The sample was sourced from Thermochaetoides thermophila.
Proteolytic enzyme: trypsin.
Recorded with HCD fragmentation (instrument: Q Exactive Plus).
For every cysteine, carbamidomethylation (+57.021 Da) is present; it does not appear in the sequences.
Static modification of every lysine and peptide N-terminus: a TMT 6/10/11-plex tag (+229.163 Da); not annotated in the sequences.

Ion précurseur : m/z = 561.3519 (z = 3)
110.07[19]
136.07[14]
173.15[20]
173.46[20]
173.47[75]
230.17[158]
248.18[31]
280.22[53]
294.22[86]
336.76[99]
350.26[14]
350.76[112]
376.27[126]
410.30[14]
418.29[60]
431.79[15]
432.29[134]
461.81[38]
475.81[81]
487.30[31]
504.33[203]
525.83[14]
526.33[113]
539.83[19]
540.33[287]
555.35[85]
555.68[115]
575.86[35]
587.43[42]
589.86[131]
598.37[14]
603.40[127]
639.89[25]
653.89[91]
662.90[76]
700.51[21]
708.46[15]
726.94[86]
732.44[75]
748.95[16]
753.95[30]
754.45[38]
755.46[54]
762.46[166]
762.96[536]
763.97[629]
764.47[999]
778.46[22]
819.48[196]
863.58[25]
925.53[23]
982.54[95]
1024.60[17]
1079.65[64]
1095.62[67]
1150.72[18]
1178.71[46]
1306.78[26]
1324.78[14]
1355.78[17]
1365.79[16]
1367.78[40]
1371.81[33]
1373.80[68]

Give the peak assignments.
540.33: b5²⁺
504.33: y2
819.48: y5
230.17: cleaved tag
432.29: b3²⁺
589.86: b6²⁺
603.40: y3
376.27: y1
555.68: precursor-NH3³⁺
350.76: b2²⁺
982.54: y6
653.89: b7²⁺
294.22: b1²⁺
555.35: precursor-H2O³⁺
475.81: b4²⁺
732.44: y4
1095.62: y7
1079.65: b5
1178.71: b6
587.43: b1
487.30: y2-NH3
1306.78: b7
863.58: b3
700.51: b2
1150.72: a6
136.07: imm Y

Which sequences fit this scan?
KIYSEVQK (0.99)

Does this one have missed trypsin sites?
1 skipped, after K1.

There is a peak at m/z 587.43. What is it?
Peak at m/z 587.43, assigned b1: the first residue (K), charge 1+.

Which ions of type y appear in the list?
y1, y2, y3, y4, y5, y6 and y7.

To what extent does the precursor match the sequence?
Computed m/z 561.3534, giving -2.6 ppm error.